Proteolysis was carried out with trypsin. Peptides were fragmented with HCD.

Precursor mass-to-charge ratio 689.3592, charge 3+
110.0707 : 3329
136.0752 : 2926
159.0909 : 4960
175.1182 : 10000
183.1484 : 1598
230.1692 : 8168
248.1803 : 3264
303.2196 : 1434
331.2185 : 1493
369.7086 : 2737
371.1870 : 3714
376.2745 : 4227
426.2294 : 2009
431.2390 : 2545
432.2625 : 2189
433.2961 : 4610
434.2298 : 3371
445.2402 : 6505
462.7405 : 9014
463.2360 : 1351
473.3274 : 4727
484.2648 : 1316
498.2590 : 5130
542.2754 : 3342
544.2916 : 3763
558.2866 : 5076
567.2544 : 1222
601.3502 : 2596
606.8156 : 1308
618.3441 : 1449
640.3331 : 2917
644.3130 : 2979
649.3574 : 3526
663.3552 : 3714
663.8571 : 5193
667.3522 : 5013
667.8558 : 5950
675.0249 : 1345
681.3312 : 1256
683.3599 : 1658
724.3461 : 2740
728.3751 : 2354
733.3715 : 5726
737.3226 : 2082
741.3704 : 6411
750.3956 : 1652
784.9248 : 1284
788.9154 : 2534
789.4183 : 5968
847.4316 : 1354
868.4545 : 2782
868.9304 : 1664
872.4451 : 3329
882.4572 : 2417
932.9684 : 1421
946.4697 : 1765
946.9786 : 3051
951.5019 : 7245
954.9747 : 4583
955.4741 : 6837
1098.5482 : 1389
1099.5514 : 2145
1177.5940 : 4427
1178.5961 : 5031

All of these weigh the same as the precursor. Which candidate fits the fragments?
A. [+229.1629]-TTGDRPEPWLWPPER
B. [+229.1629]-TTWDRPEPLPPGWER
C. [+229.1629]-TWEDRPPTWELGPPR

Final answer: B, [+229.1629]-TTWDRPEPLPPGWER. Matched b and y ions by option: 6 for A, 17 for B and 4 for C.

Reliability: 99%
Peak annotations: W immonium 159.09; y1+ 175.12; cleaved tag 230.17; a1+ 303.22; b1+ 331.22; y6++ 371.19; b2+ 432.26; b5++ 445.24; b7++ 558.29; int PPGWE 567.25; b8++ 606.82; b3+ 618.34; y5+ 644.31; b9++ 663.36; b9++ iso1 663.86; y11++ 667.35; y11++ iso1 667.86; prec-H2O+++ 683.36; y6-NH3+ 724.35; b4+ 733.37; y6+ 741.37; b12++ 788.92; b5-NH3+ 872.45; b14++ 946.47; b14++ iso1 946.98; y8+ 951.50; b7-NH3+ 1098.55; y10+ 1177.59; y10+ iso1 1178.60